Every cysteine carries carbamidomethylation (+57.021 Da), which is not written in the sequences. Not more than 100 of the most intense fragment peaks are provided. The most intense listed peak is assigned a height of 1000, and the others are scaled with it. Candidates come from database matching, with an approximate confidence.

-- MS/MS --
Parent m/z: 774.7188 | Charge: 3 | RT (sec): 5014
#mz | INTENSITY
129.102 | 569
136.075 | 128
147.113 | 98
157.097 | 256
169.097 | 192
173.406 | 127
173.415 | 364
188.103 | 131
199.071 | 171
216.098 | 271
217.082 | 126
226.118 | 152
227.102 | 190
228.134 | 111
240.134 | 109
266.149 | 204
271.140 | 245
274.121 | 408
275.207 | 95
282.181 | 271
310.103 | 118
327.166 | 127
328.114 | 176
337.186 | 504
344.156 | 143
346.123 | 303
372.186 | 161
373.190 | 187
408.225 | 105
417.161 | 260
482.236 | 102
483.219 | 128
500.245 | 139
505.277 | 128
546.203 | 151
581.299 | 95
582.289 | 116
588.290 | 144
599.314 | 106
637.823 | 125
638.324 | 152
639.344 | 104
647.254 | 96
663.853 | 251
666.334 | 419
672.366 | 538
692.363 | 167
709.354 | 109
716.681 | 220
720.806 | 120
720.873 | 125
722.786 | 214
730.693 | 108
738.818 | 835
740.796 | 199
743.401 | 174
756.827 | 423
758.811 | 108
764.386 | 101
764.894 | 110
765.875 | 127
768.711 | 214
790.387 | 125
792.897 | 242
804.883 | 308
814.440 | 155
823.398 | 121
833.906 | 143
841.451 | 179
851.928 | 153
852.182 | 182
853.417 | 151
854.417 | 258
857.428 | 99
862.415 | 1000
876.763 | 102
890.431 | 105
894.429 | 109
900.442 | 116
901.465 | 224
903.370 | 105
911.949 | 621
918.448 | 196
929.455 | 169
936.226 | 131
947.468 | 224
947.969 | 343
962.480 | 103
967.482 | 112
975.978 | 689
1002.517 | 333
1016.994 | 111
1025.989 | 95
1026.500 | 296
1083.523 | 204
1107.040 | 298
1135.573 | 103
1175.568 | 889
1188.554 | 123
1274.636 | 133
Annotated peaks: 790.387 y13(2+), 833.906 y14(2+), 862.415 y15(2+), 911.949 y16(2+), 947.468 y17(2+), 975.978 y18(2+), 1026.500 y19(2+), 1083.523 y20(2+), 157.097 b2, 271.140 b3, 372.186 b4, 500.245 b6, 599.314 b7, 226.118 y2-18, 227.102 y2-17, 639.344 y6-18, 853.417 y15-18(2+), 482.236 b6-18, 483.219 b6-17, 581.299 b7-18, 582.289 b7-17, 638.324 b8-18, 129.102 a2, 768.711 p-18(3+), 228.134 GAV internal, 344.156 NTGA internal, 136.075 imm Y, 947.969 y17(2+) 13C
Top candidate: GVNTGAVGSYIYDRDPEGKVQP
ID confidence: 0.90
Not ruled out: n/a
Molecular formula: C101H156N28O35
Precursor mass error: +2.5 ppm
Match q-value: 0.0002
Species: Homo sapiens
Observed mass: 2321.135 Da
Residues whose order the peaks leave open: G1-V2, Y10-P22

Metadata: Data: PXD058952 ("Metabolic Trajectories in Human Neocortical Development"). Organism: Homo sapiens. For digestion, trypsin was used. Precursors were fragmented using HCD; instrument: Orbitrap Fusion.